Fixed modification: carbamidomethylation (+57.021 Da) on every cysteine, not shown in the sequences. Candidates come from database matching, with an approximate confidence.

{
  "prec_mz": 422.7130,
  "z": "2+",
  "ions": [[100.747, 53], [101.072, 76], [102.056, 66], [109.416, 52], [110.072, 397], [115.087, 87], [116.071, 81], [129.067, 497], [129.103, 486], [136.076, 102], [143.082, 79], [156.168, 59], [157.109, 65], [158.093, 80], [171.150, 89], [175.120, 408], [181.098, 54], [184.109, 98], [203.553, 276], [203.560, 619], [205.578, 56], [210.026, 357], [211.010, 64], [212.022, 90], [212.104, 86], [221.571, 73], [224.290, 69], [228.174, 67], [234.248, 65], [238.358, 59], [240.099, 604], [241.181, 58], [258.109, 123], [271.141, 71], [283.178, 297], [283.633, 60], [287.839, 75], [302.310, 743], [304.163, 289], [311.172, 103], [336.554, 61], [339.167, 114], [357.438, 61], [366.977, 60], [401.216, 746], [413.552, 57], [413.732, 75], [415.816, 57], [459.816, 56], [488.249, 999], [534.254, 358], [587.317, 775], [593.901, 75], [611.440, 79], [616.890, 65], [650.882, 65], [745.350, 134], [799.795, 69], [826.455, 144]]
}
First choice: EQVSPER - 99%
Chemical formula: C34H57N11O14
Error: +3.3 ppm
Share of listed intensity explained: 39%
Taxon: Bos taurus
Observed mass: 843.411 Da
Order taken from the database: E1-Q2
Labelled peaks:
ion	m/z
imm. Q	101.072
a1+	102.056
y1-H2O+	157.109
y1-NH3+	158.093
y1+	175.120
b2-H2O+	240.099
b2+	258.109
y2+	304.163
b3-H2O+	339.167
y3+	401.216
y4+	488.249
y5+	587.317

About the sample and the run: The sample was taken from Bos taurus. Sample details: material: in vitro matured oocytes (pool of 200). Enzyme used for proteolysis: trypsin. The peptides were measured on Q Exactive.